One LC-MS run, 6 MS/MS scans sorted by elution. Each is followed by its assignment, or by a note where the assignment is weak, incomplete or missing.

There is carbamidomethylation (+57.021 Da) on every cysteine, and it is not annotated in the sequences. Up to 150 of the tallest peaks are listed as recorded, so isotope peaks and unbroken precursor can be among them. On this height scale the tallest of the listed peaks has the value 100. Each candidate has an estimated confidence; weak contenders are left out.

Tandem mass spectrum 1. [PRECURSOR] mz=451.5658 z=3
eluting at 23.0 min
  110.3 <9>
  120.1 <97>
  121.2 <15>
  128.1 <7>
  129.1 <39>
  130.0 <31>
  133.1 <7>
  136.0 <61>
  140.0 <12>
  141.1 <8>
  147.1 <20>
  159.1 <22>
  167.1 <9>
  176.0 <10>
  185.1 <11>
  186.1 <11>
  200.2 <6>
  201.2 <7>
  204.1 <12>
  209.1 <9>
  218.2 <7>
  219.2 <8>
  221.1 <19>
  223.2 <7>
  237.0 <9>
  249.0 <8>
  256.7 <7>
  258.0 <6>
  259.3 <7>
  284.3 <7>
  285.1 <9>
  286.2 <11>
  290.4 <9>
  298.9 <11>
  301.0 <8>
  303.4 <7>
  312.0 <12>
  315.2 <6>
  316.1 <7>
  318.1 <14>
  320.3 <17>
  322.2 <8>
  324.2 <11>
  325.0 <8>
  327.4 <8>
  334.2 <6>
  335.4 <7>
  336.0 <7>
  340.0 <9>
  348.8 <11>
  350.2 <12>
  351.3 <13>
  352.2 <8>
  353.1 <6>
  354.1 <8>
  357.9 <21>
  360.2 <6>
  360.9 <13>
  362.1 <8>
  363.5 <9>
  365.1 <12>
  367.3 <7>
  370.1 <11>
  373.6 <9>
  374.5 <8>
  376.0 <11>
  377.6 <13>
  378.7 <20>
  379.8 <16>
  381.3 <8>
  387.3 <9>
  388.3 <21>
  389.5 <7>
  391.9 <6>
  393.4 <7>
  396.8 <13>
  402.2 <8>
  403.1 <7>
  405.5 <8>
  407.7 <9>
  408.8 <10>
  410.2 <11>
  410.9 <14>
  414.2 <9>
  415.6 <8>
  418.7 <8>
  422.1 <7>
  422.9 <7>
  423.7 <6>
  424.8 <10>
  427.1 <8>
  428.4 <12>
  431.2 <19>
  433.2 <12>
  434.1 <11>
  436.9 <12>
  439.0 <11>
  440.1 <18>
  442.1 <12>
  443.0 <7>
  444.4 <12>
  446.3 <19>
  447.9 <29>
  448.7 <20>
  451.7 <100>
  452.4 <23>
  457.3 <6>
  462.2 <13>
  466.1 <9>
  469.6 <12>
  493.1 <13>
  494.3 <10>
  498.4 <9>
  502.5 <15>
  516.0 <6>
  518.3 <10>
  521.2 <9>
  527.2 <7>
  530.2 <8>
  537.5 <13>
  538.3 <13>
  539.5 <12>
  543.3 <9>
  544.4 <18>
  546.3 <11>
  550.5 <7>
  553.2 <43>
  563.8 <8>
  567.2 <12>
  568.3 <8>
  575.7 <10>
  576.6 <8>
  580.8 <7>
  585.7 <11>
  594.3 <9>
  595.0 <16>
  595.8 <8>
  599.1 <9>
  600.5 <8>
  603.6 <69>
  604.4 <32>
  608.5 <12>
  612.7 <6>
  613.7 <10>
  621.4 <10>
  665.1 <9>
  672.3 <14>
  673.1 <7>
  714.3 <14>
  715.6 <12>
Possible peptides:
1. FTGRHDAHLNGK (99%)
Backbone bonds with an ion: 6 of 11; Specificity: one end was not made by the enzyme
Ion assignments: 120.1 (F immonium), 603.6 (y11²⁺ or b11²⁺), 553.2 (y10²⁺), 129.1 (y1-H2O), 357.9 (b6²⁺), 147.1 (y1), 431.2 (y4), 318.1 (y3), 714.3 (b6), 204.1 (y2), 249.0 (b2)

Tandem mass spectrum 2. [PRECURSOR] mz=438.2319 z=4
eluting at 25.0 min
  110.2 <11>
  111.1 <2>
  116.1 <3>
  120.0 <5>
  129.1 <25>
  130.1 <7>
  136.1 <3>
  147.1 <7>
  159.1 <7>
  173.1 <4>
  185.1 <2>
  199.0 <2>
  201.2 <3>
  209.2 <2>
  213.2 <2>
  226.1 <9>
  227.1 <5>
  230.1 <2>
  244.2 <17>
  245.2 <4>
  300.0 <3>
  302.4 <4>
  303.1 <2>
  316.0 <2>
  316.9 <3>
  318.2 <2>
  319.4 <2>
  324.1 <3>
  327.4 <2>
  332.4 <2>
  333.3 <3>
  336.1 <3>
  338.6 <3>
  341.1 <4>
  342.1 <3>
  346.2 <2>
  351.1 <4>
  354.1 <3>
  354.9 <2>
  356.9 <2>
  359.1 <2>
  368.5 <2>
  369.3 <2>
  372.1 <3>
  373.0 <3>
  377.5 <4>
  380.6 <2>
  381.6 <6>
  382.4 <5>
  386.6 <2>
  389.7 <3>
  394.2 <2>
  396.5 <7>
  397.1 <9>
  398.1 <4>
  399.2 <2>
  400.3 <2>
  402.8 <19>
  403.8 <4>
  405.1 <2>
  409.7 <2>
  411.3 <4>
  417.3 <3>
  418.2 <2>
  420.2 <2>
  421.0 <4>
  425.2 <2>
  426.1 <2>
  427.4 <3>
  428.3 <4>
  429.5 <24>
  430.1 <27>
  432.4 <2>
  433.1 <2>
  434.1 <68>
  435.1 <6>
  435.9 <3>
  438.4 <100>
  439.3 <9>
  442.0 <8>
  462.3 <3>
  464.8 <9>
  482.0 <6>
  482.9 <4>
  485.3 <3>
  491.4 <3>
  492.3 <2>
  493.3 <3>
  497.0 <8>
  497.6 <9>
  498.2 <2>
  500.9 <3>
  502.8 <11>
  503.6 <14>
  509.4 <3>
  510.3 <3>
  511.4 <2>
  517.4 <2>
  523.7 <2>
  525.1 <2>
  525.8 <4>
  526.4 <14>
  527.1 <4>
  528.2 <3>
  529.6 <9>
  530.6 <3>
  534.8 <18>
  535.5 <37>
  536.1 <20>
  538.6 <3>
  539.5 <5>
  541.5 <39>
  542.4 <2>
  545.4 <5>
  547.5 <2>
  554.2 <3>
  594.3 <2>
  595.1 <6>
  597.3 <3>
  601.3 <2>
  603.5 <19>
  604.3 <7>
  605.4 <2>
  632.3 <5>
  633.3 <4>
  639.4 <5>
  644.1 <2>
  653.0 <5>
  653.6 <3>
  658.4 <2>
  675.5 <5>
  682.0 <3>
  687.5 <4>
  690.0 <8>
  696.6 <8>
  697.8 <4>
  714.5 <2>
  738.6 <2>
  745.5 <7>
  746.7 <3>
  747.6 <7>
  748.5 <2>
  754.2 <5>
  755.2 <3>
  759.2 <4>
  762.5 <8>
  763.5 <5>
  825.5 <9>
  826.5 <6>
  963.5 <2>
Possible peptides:
1. KDN(+0.98)SVHWERPQKPK (95%)
Backbone bonds with an ion: 8 of 13
Ion assignments: 434.1 (p-H2O⁴⁺), 541.5 (y13³⁺), 129.1 (y1-H2O), 603.5 (y9²⁺), 402.8 (y9³⁺), 534.8 (y8²⁺), 244.2 (y2 or b2), 110.2 (H immonium), 464.8 (y11³⁺), 226.1 (b2-H2O or y2-H2O), 690.0 (b11²⁺), 696.6 (y11²⁺), 442.0 (y7²⁺), 147.1 (y1), 159.1 (W immonium), 597.3 (y5), 359.1 (b3)

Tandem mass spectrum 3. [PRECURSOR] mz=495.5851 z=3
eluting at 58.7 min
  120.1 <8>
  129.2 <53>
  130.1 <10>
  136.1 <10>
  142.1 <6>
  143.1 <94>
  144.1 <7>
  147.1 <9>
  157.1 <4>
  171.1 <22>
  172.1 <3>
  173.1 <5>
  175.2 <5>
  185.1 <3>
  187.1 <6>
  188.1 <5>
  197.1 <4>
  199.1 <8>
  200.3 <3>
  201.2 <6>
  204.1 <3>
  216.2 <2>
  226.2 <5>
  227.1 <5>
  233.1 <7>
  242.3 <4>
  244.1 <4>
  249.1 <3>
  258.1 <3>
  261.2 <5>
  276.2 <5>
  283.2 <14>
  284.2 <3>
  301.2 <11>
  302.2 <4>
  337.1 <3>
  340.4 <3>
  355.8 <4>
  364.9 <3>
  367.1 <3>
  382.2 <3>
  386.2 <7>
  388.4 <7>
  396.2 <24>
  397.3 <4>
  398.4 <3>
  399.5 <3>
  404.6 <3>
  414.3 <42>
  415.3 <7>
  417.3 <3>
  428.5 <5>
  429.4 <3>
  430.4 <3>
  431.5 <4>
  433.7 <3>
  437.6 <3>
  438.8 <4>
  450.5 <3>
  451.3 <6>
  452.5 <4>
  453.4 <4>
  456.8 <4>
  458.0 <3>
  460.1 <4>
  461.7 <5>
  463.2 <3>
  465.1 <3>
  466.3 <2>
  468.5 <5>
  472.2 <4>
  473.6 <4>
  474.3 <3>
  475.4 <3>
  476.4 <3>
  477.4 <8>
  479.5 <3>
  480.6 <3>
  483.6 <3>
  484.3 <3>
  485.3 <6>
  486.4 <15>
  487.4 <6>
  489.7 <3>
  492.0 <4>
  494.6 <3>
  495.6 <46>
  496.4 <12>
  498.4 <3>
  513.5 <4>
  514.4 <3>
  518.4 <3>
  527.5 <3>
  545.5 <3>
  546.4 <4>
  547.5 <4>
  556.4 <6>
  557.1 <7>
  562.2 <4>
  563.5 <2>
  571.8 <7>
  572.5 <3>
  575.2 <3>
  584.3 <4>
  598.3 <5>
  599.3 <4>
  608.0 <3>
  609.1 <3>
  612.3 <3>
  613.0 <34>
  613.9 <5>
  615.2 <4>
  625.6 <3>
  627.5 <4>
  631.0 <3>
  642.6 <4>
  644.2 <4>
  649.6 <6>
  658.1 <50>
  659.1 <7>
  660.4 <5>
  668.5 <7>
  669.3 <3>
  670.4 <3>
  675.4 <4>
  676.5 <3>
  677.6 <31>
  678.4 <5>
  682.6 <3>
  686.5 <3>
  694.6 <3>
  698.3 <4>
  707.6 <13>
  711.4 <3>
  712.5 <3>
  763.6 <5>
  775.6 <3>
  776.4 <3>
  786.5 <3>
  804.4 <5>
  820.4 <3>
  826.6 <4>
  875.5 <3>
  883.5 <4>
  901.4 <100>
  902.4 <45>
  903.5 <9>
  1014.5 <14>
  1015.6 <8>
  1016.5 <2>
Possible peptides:
1. AGAGKQAPELPDYAP (95%)
Backbone bonds with an ion: 7 of 14; Specificity: one end was not made by the enzyme
Ion assignments: 901.4 (y8), 129.2 (b2), 902.4 (y8+i), 707.6 (y14²⁺), 136.1 (Y immonium), 187.1 (y2), 804.4 (y7), 584.3 (b7), 675.4 (y6), 562.2 (y5)

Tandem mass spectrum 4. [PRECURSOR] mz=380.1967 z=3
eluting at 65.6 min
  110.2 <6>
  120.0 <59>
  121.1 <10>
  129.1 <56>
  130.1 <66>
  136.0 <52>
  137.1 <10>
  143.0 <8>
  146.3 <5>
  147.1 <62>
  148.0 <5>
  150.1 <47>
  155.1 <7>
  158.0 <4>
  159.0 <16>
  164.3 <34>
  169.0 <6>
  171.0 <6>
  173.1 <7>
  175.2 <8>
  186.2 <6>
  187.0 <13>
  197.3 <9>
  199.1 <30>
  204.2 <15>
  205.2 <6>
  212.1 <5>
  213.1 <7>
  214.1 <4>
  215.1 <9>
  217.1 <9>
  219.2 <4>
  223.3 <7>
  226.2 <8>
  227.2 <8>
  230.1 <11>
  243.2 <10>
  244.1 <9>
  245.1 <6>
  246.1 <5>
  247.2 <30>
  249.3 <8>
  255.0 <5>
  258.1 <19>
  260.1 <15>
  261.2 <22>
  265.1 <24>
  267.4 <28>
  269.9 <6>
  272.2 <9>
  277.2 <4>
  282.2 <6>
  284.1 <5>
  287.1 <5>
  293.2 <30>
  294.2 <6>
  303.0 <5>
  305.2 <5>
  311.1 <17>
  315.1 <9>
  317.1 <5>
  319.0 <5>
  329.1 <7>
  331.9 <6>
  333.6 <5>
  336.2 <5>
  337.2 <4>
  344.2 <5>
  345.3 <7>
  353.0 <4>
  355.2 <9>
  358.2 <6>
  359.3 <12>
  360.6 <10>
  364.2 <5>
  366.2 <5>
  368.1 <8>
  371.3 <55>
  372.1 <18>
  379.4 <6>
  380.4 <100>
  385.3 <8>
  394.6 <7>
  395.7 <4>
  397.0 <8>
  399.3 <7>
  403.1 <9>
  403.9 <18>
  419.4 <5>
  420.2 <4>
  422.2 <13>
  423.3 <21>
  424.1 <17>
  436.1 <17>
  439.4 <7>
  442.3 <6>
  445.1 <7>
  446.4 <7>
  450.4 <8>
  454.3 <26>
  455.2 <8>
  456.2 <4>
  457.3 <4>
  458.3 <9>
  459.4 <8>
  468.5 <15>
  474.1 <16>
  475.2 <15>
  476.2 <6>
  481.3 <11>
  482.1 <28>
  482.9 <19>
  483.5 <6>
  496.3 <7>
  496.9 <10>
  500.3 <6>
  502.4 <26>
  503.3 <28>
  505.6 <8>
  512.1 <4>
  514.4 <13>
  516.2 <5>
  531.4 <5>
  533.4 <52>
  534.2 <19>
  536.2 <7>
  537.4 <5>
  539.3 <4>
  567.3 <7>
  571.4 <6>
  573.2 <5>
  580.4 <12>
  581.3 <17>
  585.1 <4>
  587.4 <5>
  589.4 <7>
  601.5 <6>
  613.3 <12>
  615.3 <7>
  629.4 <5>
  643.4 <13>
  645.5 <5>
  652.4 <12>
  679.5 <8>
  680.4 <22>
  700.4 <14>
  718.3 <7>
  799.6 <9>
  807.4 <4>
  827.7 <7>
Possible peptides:
1. Q(+0.98)YEKAVSQGK (95%)
Backbone bonds with an ion: 8 of 9
Ion assignments: 147.1 (y1), 129.1 (y1-H2O), 136.0 (Y immonium), 293.2 (b2), 265.1 (a2), 311.1 (b5²⁺), 204.2 (y2), 468.5 (b8²⁺), 422.2 (b3), 359.3 (y7²⁺), 589.4 (y6), 419.4 (y4), 807.4 (b7)

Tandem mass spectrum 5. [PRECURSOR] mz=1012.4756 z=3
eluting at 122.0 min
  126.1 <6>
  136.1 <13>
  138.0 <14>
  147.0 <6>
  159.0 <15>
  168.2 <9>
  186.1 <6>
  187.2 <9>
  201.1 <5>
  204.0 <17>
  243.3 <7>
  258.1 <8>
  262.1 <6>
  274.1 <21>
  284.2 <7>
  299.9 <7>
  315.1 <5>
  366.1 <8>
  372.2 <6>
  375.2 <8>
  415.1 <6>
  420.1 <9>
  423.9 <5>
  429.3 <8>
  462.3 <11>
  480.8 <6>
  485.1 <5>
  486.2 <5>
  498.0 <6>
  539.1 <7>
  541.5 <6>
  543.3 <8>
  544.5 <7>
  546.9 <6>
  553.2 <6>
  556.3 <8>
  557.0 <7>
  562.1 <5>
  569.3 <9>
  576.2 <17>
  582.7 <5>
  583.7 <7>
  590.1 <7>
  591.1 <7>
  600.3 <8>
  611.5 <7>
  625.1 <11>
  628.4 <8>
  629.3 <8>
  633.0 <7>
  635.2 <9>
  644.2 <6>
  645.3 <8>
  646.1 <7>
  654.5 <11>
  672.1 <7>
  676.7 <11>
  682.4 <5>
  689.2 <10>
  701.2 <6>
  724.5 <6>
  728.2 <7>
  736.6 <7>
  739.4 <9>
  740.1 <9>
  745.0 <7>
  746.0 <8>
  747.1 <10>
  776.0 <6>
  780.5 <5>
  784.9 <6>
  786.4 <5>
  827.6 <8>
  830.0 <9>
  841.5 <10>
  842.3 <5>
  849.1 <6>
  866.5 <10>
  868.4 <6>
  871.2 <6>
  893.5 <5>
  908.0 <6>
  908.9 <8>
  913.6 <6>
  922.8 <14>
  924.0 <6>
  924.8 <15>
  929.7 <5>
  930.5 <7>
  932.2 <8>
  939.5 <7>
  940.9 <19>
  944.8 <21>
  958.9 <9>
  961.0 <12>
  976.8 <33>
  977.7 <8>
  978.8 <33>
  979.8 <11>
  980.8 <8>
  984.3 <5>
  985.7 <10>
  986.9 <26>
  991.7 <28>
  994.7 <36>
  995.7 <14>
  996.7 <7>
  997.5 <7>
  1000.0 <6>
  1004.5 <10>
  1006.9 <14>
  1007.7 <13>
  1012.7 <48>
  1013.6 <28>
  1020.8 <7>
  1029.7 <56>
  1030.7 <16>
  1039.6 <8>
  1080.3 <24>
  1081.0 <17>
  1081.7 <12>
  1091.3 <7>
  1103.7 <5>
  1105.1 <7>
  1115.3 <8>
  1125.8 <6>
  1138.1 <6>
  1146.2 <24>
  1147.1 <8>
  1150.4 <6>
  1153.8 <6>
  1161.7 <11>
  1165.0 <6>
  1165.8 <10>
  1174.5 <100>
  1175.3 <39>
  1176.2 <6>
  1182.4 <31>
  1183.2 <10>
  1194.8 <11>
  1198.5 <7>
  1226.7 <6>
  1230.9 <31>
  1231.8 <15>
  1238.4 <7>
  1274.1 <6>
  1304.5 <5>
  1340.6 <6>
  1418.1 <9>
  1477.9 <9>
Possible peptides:
1. GEQNM(+15.99)IGMTPTVIAVHYLDETEQWEK (98%)
Backbone bonds with an ion: 13 of 25; Specificity: one end was not made by the enzyme
Ion assignments: 1174.5 (y20²⁺), 1029.7 (y17²⁺), 1230.9 (y21²⁺), 986.9 (b18²⁺), 1080.3 (y18²⁺), 576.2 (b5), 136.1 (Y immonium), 462.3 (y3), 654.5 (y16³⁺), 689.2 (b6), 1477.9 (y11), 187.2 (b2), 739.4 (y11²⁺), 429.3 (b4), 258.1 (y2-H2O), 147.0 (y1), 1340.6 (y10), 315.1 (b3)

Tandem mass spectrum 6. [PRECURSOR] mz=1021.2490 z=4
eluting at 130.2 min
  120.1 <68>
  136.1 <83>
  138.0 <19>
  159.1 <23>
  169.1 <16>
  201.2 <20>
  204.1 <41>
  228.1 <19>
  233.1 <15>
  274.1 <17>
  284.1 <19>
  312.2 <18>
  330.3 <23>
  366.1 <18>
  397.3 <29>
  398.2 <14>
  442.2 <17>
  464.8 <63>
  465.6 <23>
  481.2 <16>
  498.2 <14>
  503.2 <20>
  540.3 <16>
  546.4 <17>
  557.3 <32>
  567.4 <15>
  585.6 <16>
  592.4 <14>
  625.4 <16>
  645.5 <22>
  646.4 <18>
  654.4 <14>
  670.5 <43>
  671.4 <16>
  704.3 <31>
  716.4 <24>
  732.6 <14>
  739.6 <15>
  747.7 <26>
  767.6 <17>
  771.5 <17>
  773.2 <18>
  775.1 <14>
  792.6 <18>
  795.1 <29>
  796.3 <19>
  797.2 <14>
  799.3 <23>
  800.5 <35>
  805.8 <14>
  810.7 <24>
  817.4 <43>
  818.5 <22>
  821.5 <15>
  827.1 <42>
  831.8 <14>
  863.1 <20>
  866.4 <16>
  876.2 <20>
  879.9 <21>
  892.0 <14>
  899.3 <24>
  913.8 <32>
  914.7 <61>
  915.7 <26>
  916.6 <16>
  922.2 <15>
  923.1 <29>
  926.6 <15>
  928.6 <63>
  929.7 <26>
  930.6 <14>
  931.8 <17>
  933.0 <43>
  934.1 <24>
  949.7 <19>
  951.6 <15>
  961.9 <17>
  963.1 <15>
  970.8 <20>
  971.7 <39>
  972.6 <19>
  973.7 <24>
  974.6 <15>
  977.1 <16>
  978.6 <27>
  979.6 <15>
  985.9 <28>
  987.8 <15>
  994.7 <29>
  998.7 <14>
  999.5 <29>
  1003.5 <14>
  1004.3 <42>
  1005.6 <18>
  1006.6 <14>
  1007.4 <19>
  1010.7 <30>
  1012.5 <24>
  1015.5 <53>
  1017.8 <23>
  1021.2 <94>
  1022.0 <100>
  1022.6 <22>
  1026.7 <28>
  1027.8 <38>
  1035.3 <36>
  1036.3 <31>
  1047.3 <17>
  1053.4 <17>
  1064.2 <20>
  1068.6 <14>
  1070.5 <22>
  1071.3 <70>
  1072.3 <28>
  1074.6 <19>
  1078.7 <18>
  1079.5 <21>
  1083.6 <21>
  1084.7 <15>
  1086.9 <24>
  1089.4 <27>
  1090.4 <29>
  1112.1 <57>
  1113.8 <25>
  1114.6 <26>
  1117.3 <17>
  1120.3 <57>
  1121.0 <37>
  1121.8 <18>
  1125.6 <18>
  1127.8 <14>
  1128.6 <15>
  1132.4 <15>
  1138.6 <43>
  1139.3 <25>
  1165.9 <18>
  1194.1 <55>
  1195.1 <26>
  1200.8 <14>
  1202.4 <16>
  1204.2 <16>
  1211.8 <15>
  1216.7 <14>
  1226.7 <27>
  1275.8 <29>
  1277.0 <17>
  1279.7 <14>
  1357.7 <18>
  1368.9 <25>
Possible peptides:
1. IDTINLFPATLFDAYM(+15.99)VAQNPGEWMLSCQNLNHLK at M+1 (80%)
Ion assignments: 136.1 (Y immonium), 1071.3 (b19²⁺), 120.1 (F immonium), 914.7 (b8), 1120.3 (y19²⁺), 817.4 (b7), 670.5 (b6), 971.7 (b17²⁺), 1035.3 (y17²⁺), 557.3 (b5), 999.5 (y25³⁺), 397.3 (y3), 1026.7 (y8), 1226.7 (y10), 915.7 (b8+i), 1113.8 (y9), 159.1 (W immonium), 330.3 (b3), 818.5 (b7+i), 1070.5 (y18²⁺), 201.2 (a2), 1007.4 (b18²⁺), 312.2 (b3-H2O), 1357.7 (y11), 671.4 (b6+i), 866.4 (y7)

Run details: Biological source: Homo sapiens. Sample details: material: neuron-derived exosomes from blood plasma; clinical group: Parkinson disease; extract: L1CAM immunocapture, S-trap tryptic digest. enzyme=trypsin. The spectra come from Orbitrap Fusion, and fragmentation was by HCD. Low-resolution MS/MS; allow 0.5 m/z on fragment masses.